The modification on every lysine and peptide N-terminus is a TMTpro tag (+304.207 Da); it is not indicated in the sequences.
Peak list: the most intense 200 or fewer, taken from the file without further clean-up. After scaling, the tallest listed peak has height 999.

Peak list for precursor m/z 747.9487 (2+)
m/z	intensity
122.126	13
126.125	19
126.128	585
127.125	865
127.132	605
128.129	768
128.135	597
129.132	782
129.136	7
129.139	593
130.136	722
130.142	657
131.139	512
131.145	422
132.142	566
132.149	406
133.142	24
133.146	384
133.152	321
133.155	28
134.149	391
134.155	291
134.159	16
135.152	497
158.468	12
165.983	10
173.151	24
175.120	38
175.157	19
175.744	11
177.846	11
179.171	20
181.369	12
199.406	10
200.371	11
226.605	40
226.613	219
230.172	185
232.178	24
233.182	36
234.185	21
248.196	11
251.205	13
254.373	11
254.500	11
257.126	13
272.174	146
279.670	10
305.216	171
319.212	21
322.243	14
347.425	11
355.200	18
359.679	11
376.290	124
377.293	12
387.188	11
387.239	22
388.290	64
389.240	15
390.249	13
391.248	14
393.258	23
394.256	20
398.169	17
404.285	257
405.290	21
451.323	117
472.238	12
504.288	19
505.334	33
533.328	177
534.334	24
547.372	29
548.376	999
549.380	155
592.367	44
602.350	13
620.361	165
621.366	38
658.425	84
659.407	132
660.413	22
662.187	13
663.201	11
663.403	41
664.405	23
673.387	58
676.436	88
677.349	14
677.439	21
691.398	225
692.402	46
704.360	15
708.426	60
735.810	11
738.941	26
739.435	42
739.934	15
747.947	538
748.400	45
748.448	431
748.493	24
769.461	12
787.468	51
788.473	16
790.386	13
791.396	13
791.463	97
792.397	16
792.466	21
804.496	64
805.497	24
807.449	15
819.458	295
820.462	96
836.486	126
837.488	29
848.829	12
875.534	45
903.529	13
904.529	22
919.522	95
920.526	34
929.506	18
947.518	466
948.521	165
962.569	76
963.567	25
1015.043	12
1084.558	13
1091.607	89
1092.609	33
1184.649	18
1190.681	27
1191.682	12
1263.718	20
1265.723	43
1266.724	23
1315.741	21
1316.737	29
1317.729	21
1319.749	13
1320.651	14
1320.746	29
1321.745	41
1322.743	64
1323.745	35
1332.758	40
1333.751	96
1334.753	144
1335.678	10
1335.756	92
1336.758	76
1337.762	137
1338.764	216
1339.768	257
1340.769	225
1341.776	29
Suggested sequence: VESAQQPK
Estimated probability: 99%
Mods: only the fixed ones | Molecular formula: C53[13C]14H113N13[15N]4O20 | Theoretical neutral mass: 1493.8699 Da | Precursor error: +8.7 ppm | Backbone bonds with an ion: 7 of 7 | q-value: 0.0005
Peak annotations: 451.323 (y1) | 548.376 (y2) | 676.436 (y3) | 804.496 (y4) | 875.534 (y5) | 962.569 (y6) | 1091.607 (y7) | 404.285 (b1) | 533.328 (b2) | 620.361 (b3) | 691.398 (b4) | 819.458 (b5) | 947.518 (b6) | 658.425 (y3-H2O) | 659.407 (y3-NH3) | 787.468 (y4-NH3) | 602.350 (b3-H2O) | 673.387 (b4-H2O) | 929.506 (b6-H2O) | 376.290 (a1) | 505.334 (a2) | 592.367 (a3) | 663.403 (a4) | 791.463 (a5) | 919.522 (a6) | 738.941 (p-H2O++) | 739.435 (p-NH3++) | 747.947 (p++) | 257.126 (int(QQ)) | 305.216 (whole tag) | 126.125 (tag reporter) | 126.128 (tag reporter) | 127.125 (tag reporter) | 127.132 (tag reporter) | 128.129 (tag reporter) | 128.135 (tag reporter) | 129.132 (tag reporter) | 129.136 (tag reporter) | 129.139 (tag reporter) | 130.136 (tag reporter) | 130.142 (tag reporter) | 131.139 (tag reporter) | 131.145 (tag reporter) | 132.142 (tag reporter) | 132.149 (tag reporter) | 133.142 (tag reporter) | 133.146 (tag reporter) | 133.152 (tag reporter) | 133.155 (tag reporter) | 134.149 (tag reporter) | 134.155 (tag reporter) | 134.159 (tag reporter) | 135.152 (tag reporter) | 377.293 (a1 M+1) | 405.290 (b1 M+1) | 534.334 (b2 M+1) | 549.380 (y2 M+1) | 621.366 (b3 M+1) | 660.413 (y3-NH3 M+1) | 664.405 (a4 M+1) | 677.439 (y3 M+1) | 692.402 (b4 M+1) | 739.934 (p-NH3++ M+1) | 748.448 (p++ M+1) | 788.473 (y4-NH3 M+1) | 792.466 (a5 M+1) | 805.497 (y4 M+1) | 820.462 (b5 M+1) | 920.526 (a6 M+1) | 948.521 (b6 M+1) | 963.567 (y6 M+1) | 1092.609 (y7 M+1)

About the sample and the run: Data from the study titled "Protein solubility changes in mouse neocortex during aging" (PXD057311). Organism(s): Mus musculus. Sample details: run type: fraction series; material: neocortex; fraction: basic pH fraction 64. The sample was digested using trypsin. Recorded with HCD fragmentation (instrument: Orbitrap Exploris 480).